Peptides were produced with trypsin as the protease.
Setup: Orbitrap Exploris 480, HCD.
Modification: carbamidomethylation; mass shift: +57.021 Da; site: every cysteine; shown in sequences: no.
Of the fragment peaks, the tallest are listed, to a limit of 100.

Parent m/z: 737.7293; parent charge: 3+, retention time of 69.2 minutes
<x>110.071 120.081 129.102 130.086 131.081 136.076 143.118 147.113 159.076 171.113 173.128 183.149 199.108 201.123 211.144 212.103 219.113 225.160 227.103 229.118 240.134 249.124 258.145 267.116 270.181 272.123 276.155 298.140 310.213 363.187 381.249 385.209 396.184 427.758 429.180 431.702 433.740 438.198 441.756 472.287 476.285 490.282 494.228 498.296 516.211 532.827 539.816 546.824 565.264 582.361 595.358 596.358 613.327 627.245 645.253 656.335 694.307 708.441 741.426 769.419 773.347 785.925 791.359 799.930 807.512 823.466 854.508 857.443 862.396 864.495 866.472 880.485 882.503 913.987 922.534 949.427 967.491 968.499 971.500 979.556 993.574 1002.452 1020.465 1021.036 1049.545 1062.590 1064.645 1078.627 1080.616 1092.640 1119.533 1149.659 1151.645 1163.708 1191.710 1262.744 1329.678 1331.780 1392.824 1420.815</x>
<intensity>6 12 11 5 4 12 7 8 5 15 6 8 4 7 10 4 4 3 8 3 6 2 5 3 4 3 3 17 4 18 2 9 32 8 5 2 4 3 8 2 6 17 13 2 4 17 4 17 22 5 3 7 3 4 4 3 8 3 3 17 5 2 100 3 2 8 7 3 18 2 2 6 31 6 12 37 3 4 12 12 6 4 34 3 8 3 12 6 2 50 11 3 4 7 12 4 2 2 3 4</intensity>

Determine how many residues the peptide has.
It contains 21 residues.

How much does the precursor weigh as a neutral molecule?
Neutral mass = 3 × (m/z − 1.00728) = 2210.166 Da.

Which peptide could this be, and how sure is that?
#1 LGVDLDRLPLVASAPEAMSEK [99%]

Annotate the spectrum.
129.102 -> y1-H2O, 130.086 -> y1-NH3, 131.081 -> int(AS-CO), 143.118 -> a2, 147.113 -> y1, 159.076 -> int(AS), 171.113 -> b2, 183.149 -> int(LP-CO), 199.108 -> int(PE-CO), 201.123 -> int(DL-CO), 211.144 -> int(LP), 227.103 -> int(PE), 229.118 -> int(DL), 258.145 -> y2-H2O, 270.181 -> b3, 272.123 -> int(GVD), 276.155 -> y2, 298.140 -> int(APE), 310.213 -> int(PLV), 363.187 -> y3, 381.249 -> int(PLVA), 385.209 -> b4, 396.184 -> y7++, 429.180 -> int(PEAM), 431.702 -> y8++, 441.756 -> b8++, 490.282 -> b9++, 494.228 -> y4, 498.296 -> b5, 516.211 -> int(PEAMS), 546.824 -> b10++, 565.264 -> y5, 596.358 -> b11++, 645.253 -> int(PEAMSE), 656.335 -> y13-H2O++, 694.307 -> y6, 741.426 -> a7, 769.419 -> b7, 773.347 -> y7-H2O, 791.359 -> y7, 799.930 -> y15++, 854.508 -> a8, 857.443 -> y16++, 862.396 -> y8, 864.495 -> b8-H2O, 882.503 -> b8, 913.987 -> y17++, 949.427 -> y9, 971.500 -> y18++, 979.556 -> b9, 1002.452 -> y10-H2O, 1020.465 -> y10, 1021.036 -> y19++, 1049.545 -> y20++, 1064.645 -> a10, 1092.640 -> b10, 1119.533 -> y11, 1163.708 -> a11, 1191.710 -> b11, 1262.744 -> b12, 1329.678 -> y13, 1392.824 -> a14, 1420.815 -> b14